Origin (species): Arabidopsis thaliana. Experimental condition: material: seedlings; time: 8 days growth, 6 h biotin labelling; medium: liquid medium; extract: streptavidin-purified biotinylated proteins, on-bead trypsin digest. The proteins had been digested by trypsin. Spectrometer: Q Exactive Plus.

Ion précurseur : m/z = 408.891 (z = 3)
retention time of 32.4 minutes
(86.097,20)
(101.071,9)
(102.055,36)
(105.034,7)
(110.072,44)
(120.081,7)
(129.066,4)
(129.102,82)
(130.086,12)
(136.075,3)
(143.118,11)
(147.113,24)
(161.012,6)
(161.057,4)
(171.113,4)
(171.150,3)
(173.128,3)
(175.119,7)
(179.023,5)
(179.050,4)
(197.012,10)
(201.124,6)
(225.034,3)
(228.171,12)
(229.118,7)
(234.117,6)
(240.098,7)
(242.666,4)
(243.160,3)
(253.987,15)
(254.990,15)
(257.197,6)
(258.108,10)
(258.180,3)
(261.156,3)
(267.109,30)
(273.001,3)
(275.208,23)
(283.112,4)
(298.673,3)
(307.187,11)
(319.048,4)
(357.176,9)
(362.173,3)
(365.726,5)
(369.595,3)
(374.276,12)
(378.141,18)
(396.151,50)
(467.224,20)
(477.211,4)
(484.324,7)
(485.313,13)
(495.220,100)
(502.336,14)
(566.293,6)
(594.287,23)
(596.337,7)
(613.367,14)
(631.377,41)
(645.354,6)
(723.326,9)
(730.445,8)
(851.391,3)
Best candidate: HEEVVEQVKK
How sure: near certain, 99%
Modified residues: none
Explained intensity: 80%
Backbone bonds with an ion: 8 of 9
Measured neutral mass: 1223.651 Da
Ion assignments: imm. Q 101.071, imm. E 102.055, imm. H 110.072, y1-H2O+ 129.102, y1-NH3+ 130.086, y1+ 147.113, internal EV-CO 201.124, internal VK 228.171, internal EV 229.118, internal EQ-H2O 240.098, y4-NH3++ 243.160, y2-H2O+ 257.197, internal EQ 258.108, y2-NH3+ 258.180, b2+ 267.109, y2+ 275.208, y5-H2O++ 307.187, internal VEQ 357.176, b6++ 362.173, y6++ 365.726, y3+ 374.276, b3-H2O+ 378.141, b3+ 396.151, b8-NH3++ 467.224, b4-H2O+ 477.211, y4-H2O+ 484.324, y4-NH3+ 485.313, b4+ 495.220, y4+ 502.336, a5+ 566.293, b5+ 594.287, y5-H2O+ 613.367, y5+ 631.377, b6+ 723.326, y6+ 730.445, b7+ 851.391